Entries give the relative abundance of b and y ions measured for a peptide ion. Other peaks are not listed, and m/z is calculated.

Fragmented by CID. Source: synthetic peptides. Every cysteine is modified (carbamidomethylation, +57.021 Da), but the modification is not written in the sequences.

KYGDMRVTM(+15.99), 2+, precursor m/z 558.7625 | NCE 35
#1 166.053;4 y1+
#2 267.101;2 y2+
#3 292.166;10 b2+
#4 349.187;2 b3+
#5 376.181;1 b6++
#6 384.673;4 y6++
#7 413.183;1 y7++
#8 425.716;4 b7++
#9 464.214;82 b4+
#10 476.239;20 b8++
#11 494.715;28 y8++
#12 522.270;4 y4+
#13 653.311;100 y5+
#14 751.356;2 b6+
#15 768.338;6 y6+
#16 825.359;61 y7+
#17 850.424;2 b7+
#18 951.472;5 b8+
#19 988.423;94 y8+

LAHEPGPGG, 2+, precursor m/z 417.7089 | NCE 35
#1 185.128;6 b2+
#2 230.114;32 y3+
#3 287.135;7 y4+
#4 303.156;2 b6++
#5 322.187;14 b3+
#6 325.648;1 y7++
#7 351.682;27 b7++
#8 361.167;4 y8++
#9 380.193;100 b8++
#10 384.188;47 y5+
#11 451.230;35 b4+
#12 513.230;6 y6+
#13 548.283;4 b5+
#14 605.304;44 b6+
#15 650.289;7 y7+
#16 721.326;7 y8+

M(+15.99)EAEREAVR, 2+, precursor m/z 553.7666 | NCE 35
#1 175.119;42 y1+
#2 237.637;3 y4++
#3 274.187;13 y2+
#4 277.085;6 b2+
#5 315.688;44 y5++
#6 345.224;61 y3+
#7 348.122;11 b3+
#8 380.209;16 y6++
#9 381.658;5 b6++
#10 415.728;85 y7++
#11 417.177;24 b7++
#12 466.711;16 b8++
#13 474.267;39 y4+
#14 477.165;34 b4+
#15 480.249;18 y8++
#16 630.368;24 y5+
#17 633.266;23 b5+
#18 759.411;6 y6+
#19 762.309;37 b6+
#20 830.448;3 y7+
#21 833.346;13 b7+
#22 932.414;100 b8+
#23 959.490;11 y8+

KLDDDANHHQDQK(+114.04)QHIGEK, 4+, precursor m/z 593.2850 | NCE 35
#1 242.186;2 b2+
#2 276.155;2 y2+
#3 292.164;1 y5++
#4 333.177;7 y3+
#5 357.213;3 b3+
#6 442.225;3 y10+++
#7 446.261;9 y4+
#8 455.207;4 b8++
#9 472.240;5 b4+
#10 473.208;2 b12+++
#11 477.262;4 y7++
#12 487.911;21 y11+++
#13 523.736;11 b9++
#14 533.598;15 y12+++
#15 541.291;10 y8++
#16 553.921;18 b13+++
#17 571.612;9 y13+++
#18 583.320;15 y5+
#19 587.267;14 b5+
#20 587.765;1 b10++
#21 598.805;1 y9++
#22 633.633;15 y15+++
#23 642.293;3 b15+++
#24 645.279;18 b11++
#25 658.304;5 b6+
#26 662.834;9 y10++
#27 671.976;22 y16+++
#28 679.988;8 b16+++
#29 698.995;5 b17+++
#30 709.308;5 b12++
#31 710.318;60 y17+++
#32 711.378;17 y6+
#33 731.363;17 y11++
#34 742.009;24 b18+++
#35 748.013;100 y18+++
#36 772.347;6 b7+
#37 799.893;3 y12++
#38 830.377;4 b13++
#39 892.433;4 y14++
#40 894.406;1 b14++
#41 909.406;4 b8+
#42 953.516;1 y7+
#43 1047.989;2 b17++
#44 1064.973;2 y17++

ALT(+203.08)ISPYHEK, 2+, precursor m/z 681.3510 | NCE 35
#1 276.155;12 y2+
#2 337.169;1 y5++
#3 380.685;2 y6++
#4 413.214;7 y3+
#5 437.227;2 y7++
#6 489.255;11 b3+
#7 576.278;3 y4+
#8 589.290;12 y8++
#9 602.340;7 b4+
#10 608.298;2 b9++
#11 645.832;7 y9++
#12 673.330;82 y5+
#13 760.362;100 y6+
#14 873.446;61 y7+
#15 949.488;1 b7+
#16 1086.547;9 b8+
#17 1177.573;5 y8+
#18 1215.589;11 b9+